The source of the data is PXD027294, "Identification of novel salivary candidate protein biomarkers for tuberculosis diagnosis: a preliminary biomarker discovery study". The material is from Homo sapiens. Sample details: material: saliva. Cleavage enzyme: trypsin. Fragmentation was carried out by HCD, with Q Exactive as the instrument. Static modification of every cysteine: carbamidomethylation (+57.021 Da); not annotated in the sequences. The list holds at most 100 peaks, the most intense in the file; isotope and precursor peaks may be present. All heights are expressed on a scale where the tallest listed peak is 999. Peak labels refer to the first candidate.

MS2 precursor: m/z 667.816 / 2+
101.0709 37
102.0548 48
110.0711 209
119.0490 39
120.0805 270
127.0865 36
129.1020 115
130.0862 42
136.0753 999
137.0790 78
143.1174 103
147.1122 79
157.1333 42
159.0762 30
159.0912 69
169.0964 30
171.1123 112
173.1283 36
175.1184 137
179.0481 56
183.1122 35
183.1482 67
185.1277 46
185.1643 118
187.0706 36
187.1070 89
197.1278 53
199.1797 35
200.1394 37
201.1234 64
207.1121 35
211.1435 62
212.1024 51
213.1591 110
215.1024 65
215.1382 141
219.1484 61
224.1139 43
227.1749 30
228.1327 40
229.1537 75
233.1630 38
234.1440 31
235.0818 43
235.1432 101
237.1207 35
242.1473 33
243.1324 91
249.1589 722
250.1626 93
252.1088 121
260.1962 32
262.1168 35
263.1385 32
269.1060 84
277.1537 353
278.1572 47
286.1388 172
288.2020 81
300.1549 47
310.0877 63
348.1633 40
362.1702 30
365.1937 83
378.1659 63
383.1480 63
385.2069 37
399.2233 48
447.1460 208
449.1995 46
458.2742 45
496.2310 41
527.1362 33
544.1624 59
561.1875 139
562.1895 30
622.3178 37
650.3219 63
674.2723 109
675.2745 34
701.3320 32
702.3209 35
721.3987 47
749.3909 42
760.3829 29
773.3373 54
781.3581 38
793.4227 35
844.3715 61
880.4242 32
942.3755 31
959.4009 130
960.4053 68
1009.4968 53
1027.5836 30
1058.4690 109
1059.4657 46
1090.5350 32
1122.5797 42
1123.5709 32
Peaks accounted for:
y1 179.0481
y2 310.0877
y3 447.1460
y4 561.1875
y5 674.2723
y6 773.3373
y7 844.3715
y8 959.4009
y9 1058.4690
b2 277.1537
y4-NH3 544.1624
y8-NH3 942.3755
a2 249.1589
int(AV-CO) 143.1174
int(DA-CO) 159.0762
int(AV) 171.1123
int(VI-CO) 185.1643
int(DA) 187.0706
int(VD-CO) 187.1070
int(IN-CO) 200.1394
int(VI) 213.1591
int(VD) 215.1024
int(NH-CO) 224.1139
int(IN) 228.1327
int(YV-CO) 235.1432
int(NH) 252.1088
int(YV) 263.1385
int(HM) 269.1060
int(VDA) 286.1388
int(INH) 365.1937
int(YVD) 378.1659
int(NHM) 383.1480
int(VDAV) 385.2069
int(DAVI) 399.2233
int(YVDA) 449.1995
int(INHM) 496.2310
H immonium 110.0711
Y immonium 136.0753
Y immonium iso1 137.0790
a2 iso1 250.1626
b2 iso1 278.1572
y4 iso1 562.1895
y5 iso1 675.2745
y8 iso1 960.4053
y9 iso1 1059.4657
Top candidate: IYVDAVINHMC (confidence 0.99)
Modifications: only the fixed ones | Chemical formula: C58H91N15O17S2 | Calculated monoisotopic mass: 1333.6159 Da | Cleavages seen: 9 of 10 | Termini: one end was not made by the enzyme | Residues the ladder does not order: I1-Y2